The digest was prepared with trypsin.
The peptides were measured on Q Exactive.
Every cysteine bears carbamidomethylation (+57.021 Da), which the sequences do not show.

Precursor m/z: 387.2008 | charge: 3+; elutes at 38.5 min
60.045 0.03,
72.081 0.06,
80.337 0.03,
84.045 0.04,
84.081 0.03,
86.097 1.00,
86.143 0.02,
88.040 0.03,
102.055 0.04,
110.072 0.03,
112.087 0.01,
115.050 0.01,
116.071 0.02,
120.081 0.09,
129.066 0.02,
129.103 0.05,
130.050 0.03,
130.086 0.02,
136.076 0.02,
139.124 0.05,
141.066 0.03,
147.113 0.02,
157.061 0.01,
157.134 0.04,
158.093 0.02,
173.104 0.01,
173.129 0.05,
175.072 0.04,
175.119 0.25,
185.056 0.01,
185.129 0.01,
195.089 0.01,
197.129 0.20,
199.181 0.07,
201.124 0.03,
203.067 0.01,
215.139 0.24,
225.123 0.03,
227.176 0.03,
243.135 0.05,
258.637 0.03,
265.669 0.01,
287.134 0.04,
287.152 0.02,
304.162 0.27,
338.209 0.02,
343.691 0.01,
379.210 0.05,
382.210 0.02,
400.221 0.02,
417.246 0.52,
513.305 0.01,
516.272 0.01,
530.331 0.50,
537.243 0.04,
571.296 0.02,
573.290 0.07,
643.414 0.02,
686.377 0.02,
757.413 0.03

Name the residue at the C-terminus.
The residue is arginine (R).

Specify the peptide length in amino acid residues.
Residues: 11.

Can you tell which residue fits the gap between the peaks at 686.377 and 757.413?
Observed 71.036, residue mass 71.037, matched to alanine (A).

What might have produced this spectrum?
DSSLALGHGFR [0.99]

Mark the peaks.
86.097 is imm. L/I | 175.119 is y1 | 120.081 is imm. F | 573.290 is y5 | 379.210 is y3 | 175.072 is a2 | 88.040 is a1 | 110.072 is imm. H | 60.045 is imm. S | 258.637 is y4 2+ | 757.413 is y7 | 158.093 is y1-NH3 | 686.377 is y6 | 287.152 is y5 2+ | 343.691 is y6 2+ | 185.056 is b2-H2O | 516.272 is y4 | 203.067 is b2 | 112.087 is imm. R-NH3

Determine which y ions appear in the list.
y1, y3, y4, y5, y6 and y7.

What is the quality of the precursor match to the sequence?
The error is +2.1 ppm, given a calculated m/z of 387.2000.